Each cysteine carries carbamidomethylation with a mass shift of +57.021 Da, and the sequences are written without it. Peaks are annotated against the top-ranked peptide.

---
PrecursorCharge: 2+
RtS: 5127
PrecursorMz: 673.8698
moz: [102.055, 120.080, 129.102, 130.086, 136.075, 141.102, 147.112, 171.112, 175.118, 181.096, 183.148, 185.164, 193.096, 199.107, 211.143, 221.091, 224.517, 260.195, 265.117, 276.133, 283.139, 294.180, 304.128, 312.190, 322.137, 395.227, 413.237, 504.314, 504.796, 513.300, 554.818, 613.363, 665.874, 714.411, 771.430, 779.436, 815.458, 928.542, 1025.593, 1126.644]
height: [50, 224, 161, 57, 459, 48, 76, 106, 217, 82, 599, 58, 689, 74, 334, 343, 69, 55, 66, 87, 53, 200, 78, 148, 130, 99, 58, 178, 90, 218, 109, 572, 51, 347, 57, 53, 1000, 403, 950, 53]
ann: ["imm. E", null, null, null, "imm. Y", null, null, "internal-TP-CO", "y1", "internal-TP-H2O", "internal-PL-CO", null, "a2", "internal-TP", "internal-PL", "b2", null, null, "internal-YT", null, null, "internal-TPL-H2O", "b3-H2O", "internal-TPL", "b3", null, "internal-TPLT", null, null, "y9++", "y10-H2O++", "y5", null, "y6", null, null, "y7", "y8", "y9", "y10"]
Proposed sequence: GYTPLTTPEIVR
Confidence: 99%
Formula: C61H99N15O19; Precursor mass error: +0.7 ppm; Cleavages seen: 7 of 11; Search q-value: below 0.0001; Neutral mass: 1345.725 Da

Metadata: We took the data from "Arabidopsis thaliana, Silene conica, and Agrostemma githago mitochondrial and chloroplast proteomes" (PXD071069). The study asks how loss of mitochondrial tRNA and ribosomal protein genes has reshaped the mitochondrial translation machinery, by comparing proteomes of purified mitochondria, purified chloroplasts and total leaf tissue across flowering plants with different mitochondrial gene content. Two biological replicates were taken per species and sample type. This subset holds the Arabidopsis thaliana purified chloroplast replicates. Conditions of this sample: organism: Arabidopsis thaliana; strain: Col-0; material: purified chloroplasts from rosette leaves; time: about 9 weeks after sowing; medium: potting mix, short day (10 h light); extract: PreOmics iST lysis, S-trap tryptic digest. Protease used: trypsin. How were the spectra acquired? On Q Exactive HF, using HCD.